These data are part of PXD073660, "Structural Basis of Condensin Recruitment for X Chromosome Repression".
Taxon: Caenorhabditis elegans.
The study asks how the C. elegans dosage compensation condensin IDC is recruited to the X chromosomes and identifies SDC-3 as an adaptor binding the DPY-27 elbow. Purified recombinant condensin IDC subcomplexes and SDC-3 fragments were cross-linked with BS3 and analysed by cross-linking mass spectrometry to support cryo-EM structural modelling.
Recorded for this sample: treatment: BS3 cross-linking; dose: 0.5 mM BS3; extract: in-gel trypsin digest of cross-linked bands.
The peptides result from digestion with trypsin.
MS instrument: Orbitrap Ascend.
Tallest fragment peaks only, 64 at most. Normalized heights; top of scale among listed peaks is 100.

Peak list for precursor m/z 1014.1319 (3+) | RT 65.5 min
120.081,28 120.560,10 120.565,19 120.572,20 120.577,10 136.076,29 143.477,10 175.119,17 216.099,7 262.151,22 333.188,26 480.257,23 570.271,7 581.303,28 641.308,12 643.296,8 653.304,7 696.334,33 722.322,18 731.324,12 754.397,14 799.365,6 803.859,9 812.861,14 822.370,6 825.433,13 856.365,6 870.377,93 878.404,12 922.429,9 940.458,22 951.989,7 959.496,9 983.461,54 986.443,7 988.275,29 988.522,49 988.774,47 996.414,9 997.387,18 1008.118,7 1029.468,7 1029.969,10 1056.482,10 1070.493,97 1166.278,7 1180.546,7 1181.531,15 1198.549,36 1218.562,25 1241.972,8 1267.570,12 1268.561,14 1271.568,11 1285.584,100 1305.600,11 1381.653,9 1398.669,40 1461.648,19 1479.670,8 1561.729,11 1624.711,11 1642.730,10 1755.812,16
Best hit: MSTLHALADMFSSSYLSQSLC[Propionamide]DTFASR [90%]
Theoretical neutral mass: 3039.3776 Da
Precursor error: -1.2 ppm
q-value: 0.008
Source protein: Condensin complex subunit 1 (dpy-28, Q9U2M1)
Protein positions: 396-422
Species: Caenorhabditis elegans
Residues the ladder does not order: M1-H5, M10-F11
Assigned peaks:
120.081,28[imm. F] 120.560,10[?] 120.565,19[?] 120.572,20[?] 120.577,10[?] 136.076,29[imm. Y] 143.477,10[?] 175.119,17[y1] 216.099,7[int(SQ)] 262.151,22[y2] 333.188,26[y3] 480.257,23[y4] 570.271,7[b5] 581.303,28[y5] 641.308,12[b6] 643.296,8[y11^2] 653.304,7[b12^2] 696.334,33[y6] 722.322,18[?] 731.324,12[b14-H2O^2] 754.397,14[b7] 799.365,6[?] 803.859,9[?] 812.861,14[b15-H2O^2] 822.370,6[?] 825.433,13[b8] 856.365,6[?] 870.377,93[y7] 878.404,12[b16^2] 922.429,9[?] 940.458,22[b9] 951.989,7[?] 959.496,9[?] 983.461,54[y8] 986.443,7[?] 988.275,29[?] 988.522,49[?] 988.774,47[?] 996.414,9[?] 997.387,18[?] 1008.118,7[precursor-H2O^3] 1029.468,7[b19^2] 1029.969,10[b19^2 isotope] 1056.482,10[?] 1070.493,97[y9] 1166.278,7[?] 1180.546,7[y10-H2O] 1181.531,15[y10-NH3] 1198.549,36[y10] 1218.562,25[b11] 1241.972,8[?] 1267.570,12[y11-H2O] 1268.561,14[y11-NH3] 1271.568,11[?] 1285.584,100[y11] 1305.600,11[b12] 1381.653,9[y12-NH3] 1398.669,40[y12] 1461.648,19[b14-H2O] 1479.670,8[b14] 1561.729,11[y13] 1624.711,11[b15-H2O] 1642.730,10[b15] 1755.812,16[b16]